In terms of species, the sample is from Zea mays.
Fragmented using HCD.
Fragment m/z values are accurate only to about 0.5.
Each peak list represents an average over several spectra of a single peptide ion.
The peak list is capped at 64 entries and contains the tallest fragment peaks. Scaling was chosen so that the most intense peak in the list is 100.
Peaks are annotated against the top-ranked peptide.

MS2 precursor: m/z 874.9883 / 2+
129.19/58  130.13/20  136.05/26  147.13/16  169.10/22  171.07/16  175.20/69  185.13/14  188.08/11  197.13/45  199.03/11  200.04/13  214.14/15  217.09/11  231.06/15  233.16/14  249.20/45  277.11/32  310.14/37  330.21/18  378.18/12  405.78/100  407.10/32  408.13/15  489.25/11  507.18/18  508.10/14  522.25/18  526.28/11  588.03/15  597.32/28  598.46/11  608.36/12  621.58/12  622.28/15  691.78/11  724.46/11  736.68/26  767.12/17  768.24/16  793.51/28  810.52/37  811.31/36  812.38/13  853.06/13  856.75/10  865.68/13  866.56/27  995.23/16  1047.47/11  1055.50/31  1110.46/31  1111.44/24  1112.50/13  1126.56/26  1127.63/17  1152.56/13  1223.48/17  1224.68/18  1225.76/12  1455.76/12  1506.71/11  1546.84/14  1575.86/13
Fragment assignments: [(175.20, "y1+"), (597.32, "y5+"), (810.52, "y7+"), (405.78, "y7++"), (622.28, "y11++"), (277.11, "b2+"), (378.18, "b3+"), (507.18, "b4+"), (1152.56, "b10+"), (1126.56, "y10-NH3+"), (1224.68, "y11-H2O+"), (1455.76, "y13-NH3+"), (489.25, "b4-H2O+"), (249.20, "a2+"), (1546.84, "a14+"), (793.51, "y7-NH3+ or y14++"), (598.46, "y5+ isotope"), (1127.63, "y10-NH3+ isotope"), (1225.76, "y11-H2O+ isotope")]
Leading candidate: YITEVAFDGRPVIIR 99%
Mods: none | Molecular formula: C81H129N21O22